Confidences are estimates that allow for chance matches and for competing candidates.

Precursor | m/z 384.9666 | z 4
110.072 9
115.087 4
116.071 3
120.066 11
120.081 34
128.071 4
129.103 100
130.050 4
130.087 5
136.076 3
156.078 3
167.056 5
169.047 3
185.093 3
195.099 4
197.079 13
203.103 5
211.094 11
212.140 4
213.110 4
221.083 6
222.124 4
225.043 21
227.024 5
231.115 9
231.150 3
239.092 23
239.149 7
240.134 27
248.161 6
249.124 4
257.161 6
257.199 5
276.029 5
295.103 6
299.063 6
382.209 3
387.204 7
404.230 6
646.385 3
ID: KQFETEKAAQKKT
Chance of being right: 90%
Chemical formula: C67H113N19O22; Calculated monoisotopic mass: 1535.8308 Da; Mass error: +4.2 ppm; Matched intensity: 28%; Bonds covered: 5 of 12; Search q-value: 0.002; Protein match: Small ribosomal subunit protein bS16 (rpsP, A0A0K2GGK0); Residues: 81-93; Protein's organism: Nitrospira moscoviensis; Termini: one end was not made by the enzyme
Peak assignments: 120.081 = Imm-F, 240.134 = b2-NH3, 120.066 = y1, 239.149 = b2-H2O, 387.204 = b3-NH3, 248.161 = y2, 404.230 = b3, 257.161 = b2, 116.071 = y2-NH3^2, 646.385 = y6

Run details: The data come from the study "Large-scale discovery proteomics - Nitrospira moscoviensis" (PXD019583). This sample is of Nitrospira moscoviensis origin. Recorded for this sample: strain: M-1; genome: NZ_CP011801.1; material: cells; medium: NOB mineral salts medium with nitrite; setting: membrane bioreactor, steady state; extract: membrane protein fraction (DDM solubilised). The proteins underwent chymotrypsin digestion. Instrument = Q Exactive.